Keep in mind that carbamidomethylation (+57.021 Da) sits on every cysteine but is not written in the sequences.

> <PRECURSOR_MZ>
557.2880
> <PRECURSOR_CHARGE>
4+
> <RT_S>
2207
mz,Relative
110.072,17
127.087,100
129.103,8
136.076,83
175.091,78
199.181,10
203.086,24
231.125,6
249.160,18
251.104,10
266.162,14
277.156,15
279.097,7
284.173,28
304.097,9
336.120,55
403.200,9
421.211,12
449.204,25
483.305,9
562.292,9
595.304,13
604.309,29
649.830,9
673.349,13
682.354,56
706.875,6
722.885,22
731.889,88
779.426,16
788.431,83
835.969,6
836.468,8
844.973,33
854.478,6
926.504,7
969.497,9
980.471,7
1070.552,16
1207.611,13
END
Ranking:
* AMGDYLIVGVHTDEEIAKHK | very strong
PTMs: none
Monoisotopic mass: 2225.1151 Da
Mass error: +3.5 ppm
Explained intensity: 83%
Protein's organism: Homo sapiens
Observed mass: 2225.123 Da
Residues whose order the peaks leave open: A1-M2, G3-D4, G9-V10, E14-I16, A17-K18, H19-K20
Fragment assignments:
- immonium H, 110.072
- y_1-H2O, 129.103
- immonium Y, 136.076
- a_2, 175.091
- b_2, 203.086
- internal-YL-CO, 249.160
- internal-DY-CO, 251.104
- y_2-H2O, 266.162
- internal-YL, 277.156
- internal-DY, 279.097
- y_2, 284.173
- internal-MGD, 304.097
- internal-GDY, 336.120
- internal-GDYL, 449.204
- y_4, 483.305
- y_10-H2O 2+, 595.304
- y_10 2+, 604.309
- y_12-H2O 2+, 673.349
- y_12 2+, 682.354
- y_13-H2O 2+, 722.885
- y_13 2+, 731.889
- y_14-H2O 2+, 779.426
- y_14 2+, 788.431
- y_15-H2O 2+, 835.969
- y_7-H2O, 836.468
- y_15 2+, 844.973
- y_7, 854.478
- y_16 2+, 926.504
- y_8, 969.497
- y_9, 1070.552
- y_10, 1207.611

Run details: The sample material stems from Homo sapiens. For digestion, trypsin was used. Ions fragmented via HCD.